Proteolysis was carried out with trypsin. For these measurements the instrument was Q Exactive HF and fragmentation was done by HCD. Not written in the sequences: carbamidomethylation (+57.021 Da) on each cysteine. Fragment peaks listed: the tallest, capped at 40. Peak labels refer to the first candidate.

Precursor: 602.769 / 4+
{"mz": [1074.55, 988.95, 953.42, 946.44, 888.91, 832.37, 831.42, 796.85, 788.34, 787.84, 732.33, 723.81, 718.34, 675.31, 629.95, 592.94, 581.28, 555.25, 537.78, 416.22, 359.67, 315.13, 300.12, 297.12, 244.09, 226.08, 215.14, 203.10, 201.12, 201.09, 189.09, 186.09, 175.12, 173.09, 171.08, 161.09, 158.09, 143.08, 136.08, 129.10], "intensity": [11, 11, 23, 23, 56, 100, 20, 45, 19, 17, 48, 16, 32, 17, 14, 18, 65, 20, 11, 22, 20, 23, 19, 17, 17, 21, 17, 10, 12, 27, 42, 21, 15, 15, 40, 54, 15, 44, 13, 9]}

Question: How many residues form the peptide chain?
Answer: Number of residues: 20.

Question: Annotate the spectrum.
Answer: 175.12 -> y1, 581.28 -> y4, 718.34 -> y5, 359.67 -> y5++, 831.42 -> y6, 416.22 -> y6++, 1074.55 -> y8, 537.78 -> y8++, 675.31 -> y10++, 732.33 -> y11++, 796.85 -> y12++, 832.37 -> y13++, 555.25 -> y13+++, 888.91 -> y14++, 592.94 -> y14+++, 953.42 -> y15++, 988.95 -> y16++, 189.09 -> b2, 158.09 -> y1-NH3, 723.81 -> y11-NH3++, 787.84 -> y12-H2O++, 788.34 -> y12-NH3++, 171.08 -> b2-H2O, 300.12 -> b3-H2O, 161.09 -> a2, 173.09 -> internal AE-CO, 186.09 -> internal NA, 201.09 -> internal AE, 226.08 -> internal EN-H2O, 244.09 -> internal EN, 297.12 -> internal ENA-H2O, 315.13 -> internal ENA, 136.08 -> imm Y

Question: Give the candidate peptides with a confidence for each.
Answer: STENAELAENCDKDLHGWYR (99%)

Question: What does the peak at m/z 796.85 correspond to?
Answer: The signal at m/z 796.85 corresponds to y12++, namely the last 12 residues (ENCDKDLHGWYR), charge 2+.

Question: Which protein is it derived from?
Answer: Glycoprotein 2 (GP2, A0A8D1DW76), residues 69 to 88; the same sequence is also encoded elsewhere (other genes: 2).

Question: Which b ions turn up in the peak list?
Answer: b2.

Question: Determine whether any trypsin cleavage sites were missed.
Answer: Count: 1. Location: after K13.